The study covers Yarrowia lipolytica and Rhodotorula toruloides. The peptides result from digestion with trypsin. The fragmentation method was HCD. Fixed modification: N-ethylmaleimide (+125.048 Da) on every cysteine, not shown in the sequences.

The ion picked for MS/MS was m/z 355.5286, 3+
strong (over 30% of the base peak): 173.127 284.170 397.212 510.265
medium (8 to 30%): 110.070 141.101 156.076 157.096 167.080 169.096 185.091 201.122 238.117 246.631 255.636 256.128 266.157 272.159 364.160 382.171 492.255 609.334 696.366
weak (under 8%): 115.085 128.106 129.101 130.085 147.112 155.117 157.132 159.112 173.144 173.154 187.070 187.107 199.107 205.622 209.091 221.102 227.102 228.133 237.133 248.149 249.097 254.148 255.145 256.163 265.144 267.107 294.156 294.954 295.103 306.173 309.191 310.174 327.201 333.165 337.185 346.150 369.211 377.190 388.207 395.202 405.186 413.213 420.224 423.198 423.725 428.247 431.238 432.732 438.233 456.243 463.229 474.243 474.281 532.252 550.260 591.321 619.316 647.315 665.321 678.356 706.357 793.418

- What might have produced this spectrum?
  1. SLAPSVPEHK	confident

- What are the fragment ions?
  147.112 is y1 | 284.170 is y2 | 413.213 is y3 | 510.265 is y4 | 255.636 is y4++ | 609.334 is y5 | 696.366 is y6 | 793.418 is y7 | 397.212 is y7++ | 265.144 is y7+++ | 432.732 is y8++ | 201.122 is b2 | 272.159 is b3 | 369.211 is b4 | 456.243 is b5 | 129.101 is y1-H2O | 130.085 is y1-NH3 | 395.202 is y3-H2O | 492.255 is y4-H2O | 246.631 is y4-H2O++ | 591.321 is y5-H2O | 678.356 is y6-H2O | 388.207 is y7-H2O++ | 423.725 is y8-H2O++ | 254.148 is b3-H2O | 438.233 is b5-H2O | 173.127 is a2 | 428.247 is a5 | 141.101 is internal-AP-CO | 157.096 is internal-PS-CO | 159.112 is internal-SV-CO | 167.080 is internal-PS-H2O | 169.096 is internal-AP | 185.091 is internal-PS | 187.107 is internal-SV | 199.107 is internal-PE-CO | 209.091 is internal-PE-H2O | 227.102 is internal-PE | 238.117 is internal-APS-H2O | 249.097 is internal-EH-H2O | 256.128 is internal-APS | 267.107 is internal-EH | 346.150 is internal-PEH-H2O | 364.160 is internal-PEH | 463.229 is internal-VPEH | 647.315 is internal-PSVPEH | 110.070 is imm(H)